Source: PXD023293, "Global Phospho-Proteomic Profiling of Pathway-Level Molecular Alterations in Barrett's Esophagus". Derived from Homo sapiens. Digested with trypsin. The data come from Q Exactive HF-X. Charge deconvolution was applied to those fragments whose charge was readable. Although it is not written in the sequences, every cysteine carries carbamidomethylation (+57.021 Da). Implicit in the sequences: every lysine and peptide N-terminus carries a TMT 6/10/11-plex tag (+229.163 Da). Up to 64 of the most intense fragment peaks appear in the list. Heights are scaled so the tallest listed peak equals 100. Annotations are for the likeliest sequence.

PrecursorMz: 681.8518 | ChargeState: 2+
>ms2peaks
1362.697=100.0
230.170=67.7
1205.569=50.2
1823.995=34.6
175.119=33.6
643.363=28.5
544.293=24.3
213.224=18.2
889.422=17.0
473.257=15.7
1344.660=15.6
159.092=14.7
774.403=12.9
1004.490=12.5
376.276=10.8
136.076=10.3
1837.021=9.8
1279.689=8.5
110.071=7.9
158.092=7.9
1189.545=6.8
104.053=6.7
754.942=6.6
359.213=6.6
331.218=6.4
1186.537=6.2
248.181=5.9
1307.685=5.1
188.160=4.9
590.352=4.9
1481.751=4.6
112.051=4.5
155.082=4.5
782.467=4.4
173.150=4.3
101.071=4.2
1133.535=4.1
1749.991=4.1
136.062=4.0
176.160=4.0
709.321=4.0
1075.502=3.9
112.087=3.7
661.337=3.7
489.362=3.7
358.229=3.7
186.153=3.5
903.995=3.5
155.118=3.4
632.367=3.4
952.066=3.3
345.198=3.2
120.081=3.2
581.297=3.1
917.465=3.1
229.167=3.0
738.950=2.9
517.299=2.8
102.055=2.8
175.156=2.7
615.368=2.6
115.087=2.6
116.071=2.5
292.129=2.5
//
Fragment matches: 175.12 = y1 +R, 917.47 = y7, 1004.49 = y8 +S, 359.21 = b1 +E, 661.34 = b4 +SSQ, 889.42 = b6 +NN, 1075.50 = b7 +W, 158.09 = y1-NH3, 331.22 = a1, 1362.70 = precursor, 101.07 = imm Q, 102.06 = imm E, 112.09 = imm R-NH3, 159.09 = imm W, 230.17 = cleaved tag
ID: ESSQNNWLR
Posterior probability: 0.99
Modified residues: only the fixed ones; Formula: C55[13C]4H92N17[15N]O19; Error: -0.0 ppm; Share of listed intensity explained: 42%; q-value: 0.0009; Precursor neutral mass: 1361.689 Da